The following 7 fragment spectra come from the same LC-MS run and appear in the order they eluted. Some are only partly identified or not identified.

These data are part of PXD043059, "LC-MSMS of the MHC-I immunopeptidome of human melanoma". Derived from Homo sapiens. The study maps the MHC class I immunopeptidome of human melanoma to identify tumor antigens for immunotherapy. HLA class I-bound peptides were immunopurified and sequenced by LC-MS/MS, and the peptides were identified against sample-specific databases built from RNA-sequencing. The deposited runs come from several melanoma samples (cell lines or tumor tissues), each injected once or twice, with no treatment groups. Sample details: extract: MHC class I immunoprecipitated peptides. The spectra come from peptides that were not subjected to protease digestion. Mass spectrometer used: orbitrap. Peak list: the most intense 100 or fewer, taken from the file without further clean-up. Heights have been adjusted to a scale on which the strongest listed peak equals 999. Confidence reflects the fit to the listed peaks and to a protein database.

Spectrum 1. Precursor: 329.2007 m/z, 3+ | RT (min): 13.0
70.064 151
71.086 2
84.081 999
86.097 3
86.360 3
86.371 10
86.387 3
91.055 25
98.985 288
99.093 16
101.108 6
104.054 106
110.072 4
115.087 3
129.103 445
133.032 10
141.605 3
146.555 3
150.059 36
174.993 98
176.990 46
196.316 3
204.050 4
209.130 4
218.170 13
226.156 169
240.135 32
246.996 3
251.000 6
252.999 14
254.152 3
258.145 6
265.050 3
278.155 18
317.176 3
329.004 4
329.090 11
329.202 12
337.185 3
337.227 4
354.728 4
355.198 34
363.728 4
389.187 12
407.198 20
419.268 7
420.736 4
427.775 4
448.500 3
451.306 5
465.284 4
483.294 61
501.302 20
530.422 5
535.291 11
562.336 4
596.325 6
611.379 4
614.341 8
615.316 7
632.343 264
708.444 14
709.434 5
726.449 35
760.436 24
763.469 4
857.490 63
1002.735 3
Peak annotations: y1 +M = 150.059, y2 +K = 278.155, y3 +E = 407.198, y4 +K = 535.291, y5 +P = 632.343, y6 +K = 760.436, y6 3+ = 254.152, y7 +P = 857.490, b2 +KP = 226.156, b4 +KP = 451.306, b6 +KE = 708.444, b6 2+ = 354.728, y3-H2O = 389.187, y5-H2O = 614.341, y5-NH3 = 615.316, y7-NH3 2+ = 420.736, b2-NH3 = 209.130, b3-NH3 = 337.227, a1 = 101.108, p 3+ = 329.202, internal PKE-H2O = 337.185, internal PKE = 355.198, internal KPKE = 483.294, Imm-P = 70.064, Imm-K-NH3 = 84.081, Imm-M = 104.054
Proposed sequence: KPKPKEKM
Match confidence: very high, 99%
Also possible: none found
Mods: none
Species: Homo sapiens
Precursor neutral mass: 984.580 Da

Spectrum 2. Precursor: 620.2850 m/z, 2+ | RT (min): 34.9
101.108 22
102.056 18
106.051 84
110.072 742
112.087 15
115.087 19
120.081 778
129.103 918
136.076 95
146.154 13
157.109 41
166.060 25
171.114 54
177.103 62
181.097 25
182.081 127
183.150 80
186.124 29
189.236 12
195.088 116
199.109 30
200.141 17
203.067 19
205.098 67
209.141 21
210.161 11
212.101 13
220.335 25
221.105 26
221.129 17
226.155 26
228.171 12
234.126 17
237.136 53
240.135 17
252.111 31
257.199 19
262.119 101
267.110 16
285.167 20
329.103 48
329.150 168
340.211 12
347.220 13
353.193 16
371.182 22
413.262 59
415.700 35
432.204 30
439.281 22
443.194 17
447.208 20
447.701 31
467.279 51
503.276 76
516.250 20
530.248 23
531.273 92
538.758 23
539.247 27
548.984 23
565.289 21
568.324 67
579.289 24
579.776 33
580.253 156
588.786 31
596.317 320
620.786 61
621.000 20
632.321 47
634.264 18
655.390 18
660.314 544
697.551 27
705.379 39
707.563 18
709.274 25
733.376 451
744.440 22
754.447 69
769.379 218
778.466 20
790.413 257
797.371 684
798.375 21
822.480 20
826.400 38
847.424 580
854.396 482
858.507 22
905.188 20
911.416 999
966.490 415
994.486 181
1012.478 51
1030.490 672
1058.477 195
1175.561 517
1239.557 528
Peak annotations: y1 +Y = 182.081, y2 +F = 329.150, y4 +GG = 443.194, y5 +H = 580.253, b2 +RQ = 285.167, b3 +M[Oxidation] = 432.204, b4 +V = 531.273, b5 +E = 660.314, b6 +H = 797.371, b7 +G = 854.396, b8 +G = 911.416, b9 +F = 1058.477, b5-CH4SO = 596.317, b6-CH4SO = 733.376, b8-CH4SO = 847.424, b8-H2O 2+ = 447.208, b8-NH3 2+ = 447.701, b9-CH4SO = 994.486, a4 = 503.276, a5 = 632.321, a6 = 769.379, a7 = 826.400, a9 = 1030.490, p = 1239.557, internal GF-CO = 177.103, internal HG = 195.088, internal GF = 205.098, internal HGG = 252.111, internal GGF = 262.119, internal EH = 267.110, Imm-E = 102.056, Imm-H = 110.072, Imm-R-NH3 = 112.087, Imm-F = 120.081, Imm-Y = 136.076, b6 isotope = 798.375
Proposed sequence: RQM[Oxidation]VEHGGFY
Match confidence: very high, 99%
Also possible: none found
Mods: oxidation on M3
Species: Homo sapiens
Precursor neutral mass: 1238.555 Da

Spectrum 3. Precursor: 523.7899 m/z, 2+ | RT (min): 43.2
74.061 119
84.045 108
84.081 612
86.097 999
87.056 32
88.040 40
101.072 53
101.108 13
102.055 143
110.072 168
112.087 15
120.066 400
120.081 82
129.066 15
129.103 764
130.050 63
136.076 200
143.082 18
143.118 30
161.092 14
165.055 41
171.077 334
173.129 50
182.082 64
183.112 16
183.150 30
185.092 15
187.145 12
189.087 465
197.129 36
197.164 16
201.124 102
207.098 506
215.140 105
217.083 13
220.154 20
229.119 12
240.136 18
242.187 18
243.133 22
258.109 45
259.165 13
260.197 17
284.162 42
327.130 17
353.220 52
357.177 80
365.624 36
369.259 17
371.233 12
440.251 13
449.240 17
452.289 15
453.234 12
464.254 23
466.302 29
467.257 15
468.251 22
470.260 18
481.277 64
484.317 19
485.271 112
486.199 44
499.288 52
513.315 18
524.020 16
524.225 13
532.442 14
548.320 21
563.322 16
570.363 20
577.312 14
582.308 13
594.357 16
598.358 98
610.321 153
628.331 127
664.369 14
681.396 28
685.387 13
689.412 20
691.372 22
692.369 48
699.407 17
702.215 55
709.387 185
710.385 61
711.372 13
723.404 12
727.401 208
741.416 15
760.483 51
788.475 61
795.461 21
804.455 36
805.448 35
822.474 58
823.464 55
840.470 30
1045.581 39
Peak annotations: y1 +T = 120.066, y2 +S = 207.098, y7 = 804.455, b2 +EL = 243.133, b3 +K = 371.233, b4 +Q = 499.288, b5 +E = 628.331, b6 +V = 727.401, b7 +I = 840.470, b8 2+ +S = 464.254, y2-H2O = 189.087, b3-H2O = 353.220, b4-H2O = 481.277, b5-H2O = 610.321, b6-H2O = 709.387, b7-H2O = 822.474, b7-NH3 = 823.464, a1 = 102.055, a2 = 215.140, a6 = 699.407, internal IS-CO = 173.129, internal IS-H2O = 183.112, internal IS = 201.124, internal EV = 229.119, internal LK = 242.187, internal QE = 258.109, internal QEV = 357.177, internal QEVI = 470.260, internal KQEV = 485.271, Imm-T = 74.061, Imm-E-H2O = 84.045, Imm-K-NH3 = 84.081, Imm-L/I = 86.097, Imm-Q = 101.072, Imm-K = 101.108, b6-H2O isotope = 710.385
Proposed sequence: ELKQEVIST
Match confidence: high, 95%
Also possible: none found
Mods: none
Species: Homo sapiens
Precursor neutral mass: 1045.565 Da

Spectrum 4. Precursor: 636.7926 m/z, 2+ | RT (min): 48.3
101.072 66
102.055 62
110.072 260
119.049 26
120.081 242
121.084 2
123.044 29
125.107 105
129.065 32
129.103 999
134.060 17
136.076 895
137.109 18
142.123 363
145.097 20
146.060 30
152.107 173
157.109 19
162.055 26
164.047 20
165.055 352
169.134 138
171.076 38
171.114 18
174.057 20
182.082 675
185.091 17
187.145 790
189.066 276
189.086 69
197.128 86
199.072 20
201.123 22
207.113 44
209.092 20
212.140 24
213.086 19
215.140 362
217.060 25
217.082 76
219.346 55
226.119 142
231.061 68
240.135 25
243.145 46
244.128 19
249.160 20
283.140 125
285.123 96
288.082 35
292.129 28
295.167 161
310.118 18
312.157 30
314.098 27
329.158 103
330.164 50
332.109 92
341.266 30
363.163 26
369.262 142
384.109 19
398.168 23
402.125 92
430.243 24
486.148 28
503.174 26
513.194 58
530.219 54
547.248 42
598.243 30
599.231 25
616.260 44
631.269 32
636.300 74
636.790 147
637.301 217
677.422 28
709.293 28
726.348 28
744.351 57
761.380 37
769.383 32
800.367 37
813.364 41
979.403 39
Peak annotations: no assignments
Proposed sequence: unassigned
Precursor neutral mass: 1271.571 Da

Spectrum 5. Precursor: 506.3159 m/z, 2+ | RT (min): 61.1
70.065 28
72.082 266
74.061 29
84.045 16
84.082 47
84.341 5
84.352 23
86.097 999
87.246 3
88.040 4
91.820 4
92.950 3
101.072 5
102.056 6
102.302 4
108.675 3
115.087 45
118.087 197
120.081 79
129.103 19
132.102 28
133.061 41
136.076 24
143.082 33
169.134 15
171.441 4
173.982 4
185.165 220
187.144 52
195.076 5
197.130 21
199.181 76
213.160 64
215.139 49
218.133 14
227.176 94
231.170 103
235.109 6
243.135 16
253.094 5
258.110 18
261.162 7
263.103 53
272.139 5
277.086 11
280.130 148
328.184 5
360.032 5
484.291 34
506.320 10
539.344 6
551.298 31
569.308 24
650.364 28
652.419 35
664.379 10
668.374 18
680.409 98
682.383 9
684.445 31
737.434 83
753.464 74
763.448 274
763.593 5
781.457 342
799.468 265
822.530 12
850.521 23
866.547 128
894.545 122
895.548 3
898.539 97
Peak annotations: y1 +V = 118.087, y2 +L = 231.170, y6 = 684.445, y7 +D = 799.468, y8 +V = 898.539, b2 +IV = 213.160, b3 +D = 328.184, b4 +R = 484.291, b6 +PV = 680.409, b7 +T = 781.457, b8 +L = 894.545, b7-H2O = 763.448, a2 = 185.165, a6 = 652.419, a7 = 753.464, a8 = 866.547, internal PV-CO = 169.134, internal TL-CO = 187.144, internal PV = 197.130, internal TL = 215.139, Imm-P = 70.065, Imm-V = 72.082, Imm-T = 74.061, Imm-L/I = 86.097, Imm-D = 88.040, b8 isotope = 895.548
Proposed sequence: IVDRPVTLV
Match confidence: very high, 98%
Also possible: none found
Mods: none
Species: Homo sapiens
Precursor neutral mass: 1010.617 Da

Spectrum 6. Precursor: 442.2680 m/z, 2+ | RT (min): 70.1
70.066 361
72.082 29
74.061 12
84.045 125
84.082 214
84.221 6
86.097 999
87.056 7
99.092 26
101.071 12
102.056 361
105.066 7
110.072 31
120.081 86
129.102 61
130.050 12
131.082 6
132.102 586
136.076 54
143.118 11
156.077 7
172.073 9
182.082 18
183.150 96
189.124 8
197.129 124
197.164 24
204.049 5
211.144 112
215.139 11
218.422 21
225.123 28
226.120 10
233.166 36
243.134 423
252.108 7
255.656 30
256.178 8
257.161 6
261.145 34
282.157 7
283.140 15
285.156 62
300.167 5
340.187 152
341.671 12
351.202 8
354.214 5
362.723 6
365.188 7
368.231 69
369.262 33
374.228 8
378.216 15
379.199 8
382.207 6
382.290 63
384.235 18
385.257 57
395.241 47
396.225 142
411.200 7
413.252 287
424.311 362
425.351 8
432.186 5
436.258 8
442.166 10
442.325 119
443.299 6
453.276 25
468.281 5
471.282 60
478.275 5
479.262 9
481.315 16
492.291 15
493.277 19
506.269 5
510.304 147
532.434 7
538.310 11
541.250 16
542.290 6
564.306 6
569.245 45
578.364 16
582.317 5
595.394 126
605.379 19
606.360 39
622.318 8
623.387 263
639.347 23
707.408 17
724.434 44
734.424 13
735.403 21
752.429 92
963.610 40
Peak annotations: y1 +L = 132.102, y2 +E = 261.145, y3 +L = 374.228, y4 +P = 471.282, b3 +KNG = 300.167, b4 +I = 413.252, b5 +P = 510.304, b5 2+ = 255.656, b6 +L = 623.387, b7 +E = 752.429, y2-H2O = 243.134, y4-H2O = 453.276, b2-NH3 = 226.120, b3-H2O = 282.157, b3-NH3 = 283.140, b4-H2O = 395.241, b4-NH3 = 396.225, b5-H2O = 492.291, b5-NH3 = 493.277, b6-H2O = 605.379, b6-NH3 = 606.360, b7-H2O = 734.424, b7-NH3 = 735.403, a4 = 385.257, a6 = 595.394, a7 = 724.434, internal NG = 172.073, internal IP-CO = 183.150, internal IP = 211.144, internal NGI = 285.156, internal PLE = 340.187, internal NGIP = 382.207, Imm-P = 70.066, Imm-E-H2O = 84.045, Imm-K-NH3 = 84.082, Imm-L/I = 86.097, Imm-N = 87.056, Imm-E = 102.056
Proposed sequence: KNGIPLEL
Match confidence: moderate, 80%
Also possible: none found
Precursor neutral mass: 882.521 Da

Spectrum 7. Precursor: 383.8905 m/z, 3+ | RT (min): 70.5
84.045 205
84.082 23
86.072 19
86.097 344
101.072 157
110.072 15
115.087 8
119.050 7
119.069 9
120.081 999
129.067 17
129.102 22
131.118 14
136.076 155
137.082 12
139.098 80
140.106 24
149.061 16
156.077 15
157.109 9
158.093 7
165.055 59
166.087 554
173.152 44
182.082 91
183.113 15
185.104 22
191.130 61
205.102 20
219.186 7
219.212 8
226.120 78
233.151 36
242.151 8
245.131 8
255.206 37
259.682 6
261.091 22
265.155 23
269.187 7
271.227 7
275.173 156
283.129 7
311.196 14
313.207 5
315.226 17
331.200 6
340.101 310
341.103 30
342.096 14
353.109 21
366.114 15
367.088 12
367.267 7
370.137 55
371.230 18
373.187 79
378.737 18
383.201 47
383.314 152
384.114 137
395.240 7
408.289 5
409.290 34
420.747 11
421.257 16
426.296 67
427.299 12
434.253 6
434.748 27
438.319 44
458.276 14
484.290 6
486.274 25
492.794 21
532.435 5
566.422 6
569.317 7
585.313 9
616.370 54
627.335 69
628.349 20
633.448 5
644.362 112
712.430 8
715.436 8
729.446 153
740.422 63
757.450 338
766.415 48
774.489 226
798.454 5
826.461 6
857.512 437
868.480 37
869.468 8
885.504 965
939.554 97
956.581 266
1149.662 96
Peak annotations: y1 +F = 166.087, y2 +V = 265.155, b2 +RR = 313.207, b2 2+ = 157.109, b5 +SPF = 644.362, b6 +L = 757.450, b7 +Q = 885.504, b8 2+ +V = 492.794, b5-NH3 = 627.335, b6-NH3 = 740.422, b7-NH3 = 868.480, b7-H2O 2+ = 434.253, b7-NH3 2+ = 434.748, a5 = 616.370, a7 = 857.512, internal LQ = 242.151, internal PF = 245.131, internal PFLQ = 486.274, Imm-Q-NH3 = 84.045, Imm-L/I = 86.097, Imm-Q = 101.072, Imm-F = 120.081
Proposed sequence: RRSPFLQVF
Match confidence: high, 90%
Also possible: none found
Mods: none
Species: Homo sapiens
Precursor neutral mass: 1148.650 Da